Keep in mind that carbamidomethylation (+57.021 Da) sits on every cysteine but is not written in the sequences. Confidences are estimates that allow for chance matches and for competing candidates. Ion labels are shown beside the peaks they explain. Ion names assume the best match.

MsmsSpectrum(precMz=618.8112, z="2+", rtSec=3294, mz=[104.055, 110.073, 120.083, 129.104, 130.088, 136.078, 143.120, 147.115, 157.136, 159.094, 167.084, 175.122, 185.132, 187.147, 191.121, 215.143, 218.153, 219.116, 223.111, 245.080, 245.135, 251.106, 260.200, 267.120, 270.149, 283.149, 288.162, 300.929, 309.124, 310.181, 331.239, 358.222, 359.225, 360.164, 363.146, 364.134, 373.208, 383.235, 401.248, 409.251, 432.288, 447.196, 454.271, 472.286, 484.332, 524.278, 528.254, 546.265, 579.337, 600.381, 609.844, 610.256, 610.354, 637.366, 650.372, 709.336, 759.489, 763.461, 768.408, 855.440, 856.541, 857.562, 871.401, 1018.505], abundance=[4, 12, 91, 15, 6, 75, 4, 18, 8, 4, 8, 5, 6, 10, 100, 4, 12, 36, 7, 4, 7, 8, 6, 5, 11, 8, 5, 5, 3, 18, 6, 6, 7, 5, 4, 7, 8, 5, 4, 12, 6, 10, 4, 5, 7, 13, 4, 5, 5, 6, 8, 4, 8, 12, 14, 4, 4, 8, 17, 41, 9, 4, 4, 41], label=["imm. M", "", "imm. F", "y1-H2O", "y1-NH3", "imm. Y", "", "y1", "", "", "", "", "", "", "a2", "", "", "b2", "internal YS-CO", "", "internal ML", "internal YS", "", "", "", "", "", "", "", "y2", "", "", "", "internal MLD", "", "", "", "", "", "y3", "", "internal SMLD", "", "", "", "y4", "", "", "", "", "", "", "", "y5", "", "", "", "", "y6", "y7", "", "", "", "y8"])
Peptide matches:
1. AFYSMLDVYK [near certain]
Mods: none | Elemental formula: C59H85N11O16S | Calculated mass: 1235.5896 Da | Share of listed intensity explained: 66% | Taxon: Brochothrix thermosphacta | Order taken from the database: A1-F2

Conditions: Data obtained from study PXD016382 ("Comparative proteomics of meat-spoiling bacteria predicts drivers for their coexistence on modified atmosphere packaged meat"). Digestion of the proteins employed trypsin. Spectra were acquired by HCD fragmentation; the instrument was Q Exactive HF-X.